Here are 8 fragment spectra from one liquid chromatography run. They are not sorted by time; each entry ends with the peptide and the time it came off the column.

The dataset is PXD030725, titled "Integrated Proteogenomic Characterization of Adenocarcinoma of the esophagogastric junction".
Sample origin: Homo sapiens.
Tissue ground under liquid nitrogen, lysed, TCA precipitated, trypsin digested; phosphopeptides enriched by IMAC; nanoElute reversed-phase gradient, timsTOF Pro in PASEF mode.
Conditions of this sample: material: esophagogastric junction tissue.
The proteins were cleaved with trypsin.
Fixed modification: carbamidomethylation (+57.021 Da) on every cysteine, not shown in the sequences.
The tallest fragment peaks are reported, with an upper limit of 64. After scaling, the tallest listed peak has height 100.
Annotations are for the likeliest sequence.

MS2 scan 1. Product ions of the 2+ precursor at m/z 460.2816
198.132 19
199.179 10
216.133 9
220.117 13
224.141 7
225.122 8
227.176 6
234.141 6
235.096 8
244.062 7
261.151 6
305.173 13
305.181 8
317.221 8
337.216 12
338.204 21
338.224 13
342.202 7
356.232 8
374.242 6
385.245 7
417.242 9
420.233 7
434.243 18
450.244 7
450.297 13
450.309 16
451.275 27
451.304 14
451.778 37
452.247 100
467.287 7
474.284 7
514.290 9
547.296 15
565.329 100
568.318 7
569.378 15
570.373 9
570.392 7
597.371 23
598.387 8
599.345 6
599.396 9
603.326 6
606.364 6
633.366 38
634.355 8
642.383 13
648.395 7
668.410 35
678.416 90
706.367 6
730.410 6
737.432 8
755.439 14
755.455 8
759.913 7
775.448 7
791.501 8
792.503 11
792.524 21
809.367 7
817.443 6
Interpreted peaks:
ion	m/z
y2	234.141
y3	305.181
y4	452.247
y5	565.329
y6	678.416
y7	791.501
y2-H2O	216.133
y4-H2O	434.243
b2-H2O	224.141
b2-NH3	225.122
b3-H2O	337.216
b3-NH3	338.204
b4-H2O	450.309
b5-H2O	597.371
b6-H2O	668.410
b7-H2O	755.439
parent-H2O^2	451.275
parent-NH3^2	451.778
internal LL-CO	199.179
internal LL	227.176
internal LLF	374.242
Possible peptides:
* QLLLFASK (prob. 99%)
RT: 54.4 min

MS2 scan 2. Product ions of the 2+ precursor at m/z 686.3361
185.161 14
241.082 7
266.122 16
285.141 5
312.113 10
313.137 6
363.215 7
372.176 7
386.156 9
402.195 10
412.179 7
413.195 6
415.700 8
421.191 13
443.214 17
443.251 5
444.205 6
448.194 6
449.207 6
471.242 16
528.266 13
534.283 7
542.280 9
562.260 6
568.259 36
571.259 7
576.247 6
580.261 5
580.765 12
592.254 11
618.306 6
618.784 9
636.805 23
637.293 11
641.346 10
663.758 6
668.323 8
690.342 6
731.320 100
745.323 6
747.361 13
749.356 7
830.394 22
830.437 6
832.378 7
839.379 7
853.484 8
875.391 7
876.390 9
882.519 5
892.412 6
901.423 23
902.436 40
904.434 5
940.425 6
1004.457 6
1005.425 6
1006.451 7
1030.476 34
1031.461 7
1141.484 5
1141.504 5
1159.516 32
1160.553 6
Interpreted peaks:
ion	m/z
y3	421.191
y4	568.259
y5	731.320
y6	830.394
y6^2	415.700
y7	901.423
y8	1030.476
y9	1159.516
y9^2	580.261
y10^2	636.805
b4	471.242
b5	542.280
b6	641.346
y2-H2O	266.122
y9-H2O	1141.504
y9-H2O^2	571.259
a4	443.251
internal IEE	372.176
internal FHQ	413.195
internal IEEA	443.214
internal YFH	448.194
Possible peptides:
* VIEEAVYFHQH (prob. 99%)
RT: 32.2 min

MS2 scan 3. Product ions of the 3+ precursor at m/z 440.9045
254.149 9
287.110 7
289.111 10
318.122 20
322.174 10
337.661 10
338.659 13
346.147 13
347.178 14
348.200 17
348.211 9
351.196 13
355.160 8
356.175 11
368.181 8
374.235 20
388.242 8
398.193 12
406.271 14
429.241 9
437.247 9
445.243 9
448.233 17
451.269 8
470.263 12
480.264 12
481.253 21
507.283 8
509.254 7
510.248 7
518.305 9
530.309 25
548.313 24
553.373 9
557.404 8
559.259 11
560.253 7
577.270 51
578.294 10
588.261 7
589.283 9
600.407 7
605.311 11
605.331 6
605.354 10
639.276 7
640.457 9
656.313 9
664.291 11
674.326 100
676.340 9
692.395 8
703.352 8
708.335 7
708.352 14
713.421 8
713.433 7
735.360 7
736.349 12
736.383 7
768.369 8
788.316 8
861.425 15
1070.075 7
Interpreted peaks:
ion	m/z
y3	448.233
y4	577.270
y5	674.326
y5^2	337.661
b3	348.200
b5	548.313
b8^2	437.247
y2-NH3	318.122
y4-H2O	559.259
y4-NH3	560.253
y5-H2O	656.313
b5-H2O	530.309
Possible peptides:
* PHLLSVPELCR (prob. 99%)
RT: 45.5 min

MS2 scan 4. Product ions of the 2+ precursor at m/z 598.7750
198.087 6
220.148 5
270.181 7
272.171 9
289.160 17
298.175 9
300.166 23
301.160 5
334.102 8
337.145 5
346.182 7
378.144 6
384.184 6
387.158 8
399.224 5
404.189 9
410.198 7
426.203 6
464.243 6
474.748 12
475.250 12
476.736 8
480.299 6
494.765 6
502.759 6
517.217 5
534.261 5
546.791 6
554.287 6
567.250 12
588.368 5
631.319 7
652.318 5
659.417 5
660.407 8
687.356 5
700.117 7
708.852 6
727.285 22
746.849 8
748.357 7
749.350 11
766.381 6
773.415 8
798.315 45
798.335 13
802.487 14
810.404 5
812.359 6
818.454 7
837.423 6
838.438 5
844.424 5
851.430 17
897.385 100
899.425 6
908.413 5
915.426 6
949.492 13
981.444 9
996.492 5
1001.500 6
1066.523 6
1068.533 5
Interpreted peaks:
ion	m/z
y3	289.160
y4	404.189
y5	567.250
y6	727.285
y7	798.315
y8	897.385
b2	300.166
y4-NH3	387.158
a2	272.171
Possible peptides:
* LWVACYN[Deamidated]GGR (prob. 99%)
RT: 39.7 min

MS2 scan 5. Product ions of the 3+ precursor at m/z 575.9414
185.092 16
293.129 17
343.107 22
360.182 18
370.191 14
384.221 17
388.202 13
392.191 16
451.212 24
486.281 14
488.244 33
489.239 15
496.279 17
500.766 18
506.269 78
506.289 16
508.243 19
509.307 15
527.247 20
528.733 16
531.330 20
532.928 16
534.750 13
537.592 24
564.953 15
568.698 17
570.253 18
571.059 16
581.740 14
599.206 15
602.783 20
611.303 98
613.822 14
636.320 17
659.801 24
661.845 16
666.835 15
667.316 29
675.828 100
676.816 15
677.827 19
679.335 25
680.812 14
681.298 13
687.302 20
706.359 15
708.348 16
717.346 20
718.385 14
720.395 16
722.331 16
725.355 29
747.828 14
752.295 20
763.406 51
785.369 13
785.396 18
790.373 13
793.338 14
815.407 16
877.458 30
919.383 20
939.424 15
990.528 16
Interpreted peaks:
ion	m/z
y4	506.269
y6	763.406
y7	877.458
y8	990.528
y10^2	611.303
y11^2	675.828
y12^2	725.355
y13^3	532.928
y3-NH3	392.191
y4-NH3	489.239
y10-NH3^2	602.783
y11-NH3^2	667.316
y13-NH3^2	790.373
Possible peptides:
* EFVEACLNKEPSFR (prob. 99%)
RT: 40.7 min

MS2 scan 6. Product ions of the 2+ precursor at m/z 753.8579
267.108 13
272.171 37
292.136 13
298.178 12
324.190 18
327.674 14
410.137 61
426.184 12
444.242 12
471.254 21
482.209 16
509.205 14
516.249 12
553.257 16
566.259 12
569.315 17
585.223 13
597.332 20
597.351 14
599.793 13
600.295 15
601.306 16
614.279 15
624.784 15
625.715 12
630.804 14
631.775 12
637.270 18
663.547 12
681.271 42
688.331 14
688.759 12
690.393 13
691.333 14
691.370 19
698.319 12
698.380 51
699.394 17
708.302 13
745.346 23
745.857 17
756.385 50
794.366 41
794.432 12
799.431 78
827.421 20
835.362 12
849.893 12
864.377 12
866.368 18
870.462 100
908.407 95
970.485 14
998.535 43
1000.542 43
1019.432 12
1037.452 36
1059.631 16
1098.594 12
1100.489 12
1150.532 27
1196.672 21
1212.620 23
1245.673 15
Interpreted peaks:
ion	m/z
y2	272.171
y5	597.332
y6	698.380
y7	799.431
y8	870.462
y9	998.535
y11	1212.620
b3	410.137
b4	509.205
b5	637.270
b6	708.302
parent-NH3^2	745.346
Possible peptides:
* YMDVQATTPLDPR (prob. 99%)
RT: 43.3 min

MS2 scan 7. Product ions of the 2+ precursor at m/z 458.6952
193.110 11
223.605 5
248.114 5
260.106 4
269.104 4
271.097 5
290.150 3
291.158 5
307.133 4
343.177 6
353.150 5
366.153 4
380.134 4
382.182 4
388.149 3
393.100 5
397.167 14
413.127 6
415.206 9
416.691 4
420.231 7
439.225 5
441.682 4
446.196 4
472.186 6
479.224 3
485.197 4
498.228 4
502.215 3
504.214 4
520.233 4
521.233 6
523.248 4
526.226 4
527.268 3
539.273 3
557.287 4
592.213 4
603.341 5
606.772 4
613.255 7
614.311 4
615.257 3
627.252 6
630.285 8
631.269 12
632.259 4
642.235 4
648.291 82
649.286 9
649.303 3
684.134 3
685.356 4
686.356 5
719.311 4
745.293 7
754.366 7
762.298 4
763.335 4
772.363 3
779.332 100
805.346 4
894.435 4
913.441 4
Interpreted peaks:
ion	m/z
y4	520.233
y5	648.291
y6	779.332
b2	269.104
b3	397.167
b5	627.252
y5-H2O	630.285
y5-NH3	631.269
y6-NH3	762.298
b3-NH3	380.134
internal MQ	260.106
Possible peptides:
* HMQTEDR (prob. 95%)
RT: 4.5 min

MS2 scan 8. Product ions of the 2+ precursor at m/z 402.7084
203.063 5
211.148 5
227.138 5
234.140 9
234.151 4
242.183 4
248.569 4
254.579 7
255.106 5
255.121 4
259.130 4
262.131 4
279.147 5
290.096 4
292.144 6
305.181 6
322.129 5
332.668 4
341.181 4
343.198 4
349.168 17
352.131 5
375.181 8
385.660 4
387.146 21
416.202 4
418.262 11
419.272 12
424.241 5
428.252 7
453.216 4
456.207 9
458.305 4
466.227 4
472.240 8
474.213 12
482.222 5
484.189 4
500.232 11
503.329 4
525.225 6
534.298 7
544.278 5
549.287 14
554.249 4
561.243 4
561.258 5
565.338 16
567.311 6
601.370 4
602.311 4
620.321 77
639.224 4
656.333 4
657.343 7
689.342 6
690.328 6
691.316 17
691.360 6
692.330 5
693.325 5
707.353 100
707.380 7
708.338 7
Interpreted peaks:
ion	m/z
y2	234.140
y3	305.181
y4	418.262
y6	620.321
y7	707.353
b4	387.146
b5	500.232
y6-H2O	602.311
y7-H2O	689.342
y7-NH3	690.328
b5-H2O	482.222
a5	472.240
internal SD	203.063
internal SSD	290.096
Possible peptides:
* PSSDLASK (prob. 98%)
RT: 14.5 min